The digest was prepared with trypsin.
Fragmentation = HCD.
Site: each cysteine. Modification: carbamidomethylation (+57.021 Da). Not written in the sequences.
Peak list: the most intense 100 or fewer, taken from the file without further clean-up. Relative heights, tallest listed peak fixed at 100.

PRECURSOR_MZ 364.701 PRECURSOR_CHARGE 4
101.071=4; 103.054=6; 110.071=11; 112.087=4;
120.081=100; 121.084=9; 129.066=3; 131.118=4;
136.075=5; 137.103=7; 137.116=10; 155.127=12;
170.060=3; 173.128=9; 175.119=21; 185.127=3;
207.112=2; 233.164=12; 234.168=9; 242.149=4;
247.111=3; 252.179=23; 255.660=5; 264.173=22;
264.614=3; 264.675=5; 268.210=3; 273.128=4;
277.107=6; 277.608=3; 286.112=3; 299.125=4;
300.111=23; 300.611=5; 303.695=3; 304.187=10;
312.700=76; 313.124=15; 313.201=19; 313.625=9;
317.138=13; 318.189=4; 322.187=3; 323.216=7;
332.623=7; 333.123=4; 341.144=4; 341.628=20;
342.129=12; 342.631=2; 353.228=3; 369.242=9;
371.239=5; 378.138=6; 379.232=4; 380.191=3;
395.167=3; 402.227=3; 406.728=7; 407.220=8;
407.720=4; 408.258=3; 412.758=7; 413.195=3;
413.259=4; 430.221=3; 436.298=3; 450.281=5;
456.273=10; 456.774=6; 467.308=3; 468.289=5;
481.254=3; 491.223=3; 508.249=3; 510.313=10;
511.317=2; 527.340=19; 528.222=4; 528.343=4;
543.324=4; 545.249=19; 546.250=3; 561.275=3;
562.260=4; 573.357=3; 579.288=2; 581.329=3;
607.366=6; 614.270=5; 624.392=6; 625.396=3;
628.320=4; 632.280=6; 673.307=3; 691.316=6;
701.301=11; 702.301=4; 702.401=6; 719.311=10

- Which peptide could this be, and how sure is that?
  CRLDSSLPPVRR [99%]

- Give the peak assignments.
  112.087 immonium R-NH3 | 175.119 y_1 | 255.660 y_4-NH3^2 | 264.173 y_4^2 | 264.614 b_4-NH3^2 | 264.675 y_4^2 isotope | 273.128 b_4^2 | 299.125 b_2-H2O | 300.111 b_2-NH3 | 304.187 y_5-NH3^2 | 312.700 y_5^2 | 313.201 y_5^2 isotope | 317.138 b_2 | 353.228 internal PVR | 369.242 y_6^2 | 402.227 a_3 | 412.758 y_7^2 | 413.195 b_3-NH3 | 413.259 y_7^2 isotope | 430.221 b_3 | 450.281 internal PPVR | 456.273 y_8^2 | 456.774 y_8^2 isotope | 510.313 y_4-NH3 | 511.317 y_4-NH3 isotope | 527.340 y_4 | 528.222 b_4-NH3 | 528.343 y_4 isotope | 545.249 b_4 | 546.250 b_4 isotope | 607.366 y_5-NH3 | 614.270 b_5-H2O | 624.392 y_5 | 625.396 y_5 isotope | 632.280 b_5 | 691.316 a_6 | 701.301 b_6-H2O | 702.301 b_6-H2O isotope | 719.311 b_6

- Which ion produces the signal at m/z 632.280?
  The peak at m/z 632.280 is assigned to b_5, which represents the first 5 residues (CRLDS), charge 1+.

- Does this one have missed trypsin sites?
  Yes; the enzyme missed 2, after R2 and R11.